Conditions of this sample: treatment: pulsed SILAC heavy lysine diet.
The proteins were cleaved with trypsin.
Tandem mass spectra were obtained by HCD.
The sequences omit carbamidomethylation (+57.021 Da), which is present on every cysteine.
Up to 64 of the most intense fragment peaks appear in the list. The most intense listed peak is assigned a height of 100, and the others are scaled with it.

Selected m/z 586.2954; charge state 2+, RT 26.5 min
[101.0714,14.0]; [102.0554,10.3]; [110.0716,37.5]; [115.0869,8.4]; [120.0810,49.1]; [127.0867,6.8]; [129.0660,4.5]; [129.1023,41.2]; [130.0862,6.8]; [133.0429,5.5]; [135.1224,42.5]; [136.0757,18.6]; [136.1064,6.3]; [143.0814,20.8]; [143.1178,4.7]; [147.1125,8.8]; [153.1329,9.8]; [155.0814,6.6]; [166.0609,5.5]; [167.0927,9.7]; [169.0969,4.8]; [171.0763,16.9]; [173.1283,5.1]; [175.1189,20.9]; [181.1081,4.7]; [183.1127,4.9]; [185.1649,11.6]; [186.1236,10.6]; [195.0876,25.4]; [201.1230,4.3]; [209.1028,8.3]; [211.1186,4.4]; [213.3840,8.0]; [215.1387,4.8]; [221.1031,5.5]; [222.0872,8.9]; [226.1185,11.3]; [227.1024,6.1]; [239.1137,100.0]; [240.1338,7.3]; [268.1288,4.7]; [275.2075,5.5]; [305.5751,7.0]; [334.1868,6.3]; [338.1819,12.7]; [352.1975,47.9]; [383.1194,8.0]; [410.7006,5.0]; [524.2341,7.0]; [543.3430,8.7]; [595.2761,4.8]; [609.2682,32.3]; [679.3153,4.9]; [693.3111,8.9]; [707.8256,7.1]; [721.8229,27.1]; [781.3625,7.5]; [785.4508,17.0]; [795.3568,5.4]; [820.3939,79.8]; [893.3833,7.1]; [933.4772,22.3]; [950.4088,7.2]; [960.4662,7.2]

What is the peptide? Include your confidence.
#1 THLPQGAEYR: almost certain

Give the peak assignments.
175.1189  y1
338.1819  y2
820.3939  y7
410.7006  y7++
933.4772  y8
239.1137  b2
352.1975  b3
221.1031  b2-H2O
334.1868  b3-H2O
211.1186  a2
101.0714  imm. Q
102.0554  imm. E
110.0716  imm. H
136.0757  imm. Y

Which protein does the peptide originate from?
Titin (Ttn, A2ASS6), residues 31884 to 31893.

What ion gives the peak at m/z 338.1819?
At m/z 338.1819 the ion is y2, which denotes the last 2 residues (YR), charge 1+.

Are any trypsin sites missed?
Missed cleavages: none.

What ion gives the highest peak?
The ion observed at m/z 239.1137 is b2. It represents the first 2 residues (TH), charge 1+.